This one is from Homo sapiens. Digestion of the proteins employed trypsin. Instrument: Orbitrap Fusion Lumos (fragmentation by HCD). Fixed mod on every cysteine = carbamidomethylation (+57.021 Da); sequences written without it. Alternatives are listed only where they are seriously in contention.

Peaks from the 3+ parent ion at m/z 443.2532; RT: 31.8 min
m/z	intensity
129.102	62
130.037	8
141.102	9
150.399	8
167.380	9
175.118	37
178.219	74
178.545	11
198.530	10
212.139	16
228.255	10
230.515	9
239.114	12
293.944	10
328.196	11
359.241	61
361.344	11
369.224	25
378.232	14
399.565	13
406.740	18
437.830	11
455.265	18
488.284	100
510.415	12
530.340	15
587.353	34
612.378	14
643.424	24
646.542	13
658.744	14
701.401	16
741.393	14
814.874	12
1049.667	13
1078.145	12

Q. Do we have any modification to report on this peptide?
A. Yes, a diglycine remnant of ubiquitin on K5.

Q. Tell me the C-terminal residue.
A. Arginine, R.

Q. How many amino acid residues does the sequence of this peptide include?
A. Residues: 11.

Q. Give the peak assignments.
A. [(175.12, "y_1"), (359.24, "y_3"), (488.28, "y_4"), (587.35, "y_5"), (701.40, "y_6"), (328.20, "b_3"), (741.39, "b_6")]

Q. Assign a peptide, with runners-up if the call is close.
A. {"KAQGK(+114.04)NVEAIR": "98%"}

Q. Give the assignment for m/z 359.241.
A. m/z 359.241: y_3, the last 3 residues (AIR), charge 1+.

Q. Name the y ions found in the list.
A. y1, y3, y4, y5 and y6.

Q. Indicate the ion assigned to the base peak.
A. The signal at m/z 488.284 is annotated y_4: the last 4 residues (EAIR), charge 1+.